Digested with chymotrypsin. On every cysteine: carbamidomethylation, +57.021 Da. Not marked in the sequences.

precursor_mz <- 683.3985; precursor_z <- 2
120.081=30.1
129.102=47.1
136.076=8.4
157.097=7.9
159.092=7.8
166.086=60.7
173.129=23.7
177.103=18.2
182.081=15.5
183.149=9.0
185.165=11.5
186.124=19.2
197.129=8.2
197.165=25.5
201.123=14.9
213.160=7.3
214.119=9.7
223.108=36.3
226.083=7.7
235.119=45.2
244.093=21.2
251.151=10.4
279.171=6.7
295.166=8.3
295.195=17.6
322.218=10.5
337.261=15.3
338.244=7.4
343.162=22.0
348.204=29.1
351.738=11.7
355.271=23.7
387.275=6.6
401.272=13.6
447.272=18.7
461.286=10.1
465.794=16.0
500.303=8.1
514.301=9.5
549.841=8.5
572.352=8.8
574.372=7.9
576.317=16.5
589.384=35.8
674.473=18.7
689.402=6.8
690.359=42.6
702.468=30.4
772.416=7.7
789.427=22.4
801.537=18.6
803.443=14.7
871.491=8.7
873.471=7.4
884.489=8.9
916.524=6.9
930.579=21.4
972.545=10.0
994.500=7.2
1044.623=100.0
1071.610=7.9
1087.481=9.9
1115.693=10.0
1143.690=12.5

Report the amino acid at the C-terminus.
F, phenylalanine.

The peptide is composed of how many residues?
12 residues in total.

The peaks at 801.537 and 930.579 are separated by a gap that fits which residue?
A residue mass of 129.043, that of glutamate (E), matches the observed gap of 129.042.

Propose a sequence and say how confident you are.
#1 KLLPHIVENVGF, 0.99

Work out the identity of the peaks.
y1 166.086; y2 223.108; b3 355.271; b5 589.384; b6 702.468; b6²⁺ 351.738; b7 801.537; b7²⁺ 401.272; b8 930.579; b8²⁺ 465.794; b9 1044.623; b10 1143.690; b10²⁺ 572.352; y9-NH3 994.500; b3-H2O 337.261; b3-NH3 338.244; b9-NH3²⁺ 514.301; a6 674.473; a10 1115.693; internal-VG-CO 129.102; internal-VG 157.097; internal-IV-CO 185.165; internal-NV-CO 186.124; internal-IV 213.160; internal-NV 214.119; internal-EN-H2O 226.083; internal-PH 235.119; internal-EN 244.093; internal-HI 251.151; internal-VEN 343.162; internal-LPH 348.204; internal-PHIV 447.272; internal-LLPH 461.286; internal-PHIVE 576.317; internal-PHIVEN 690.359; immonium F 120.081

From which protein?
Large ribosomal subunit protein uL10 (rplp-0, Q93572), residues 77 to 88.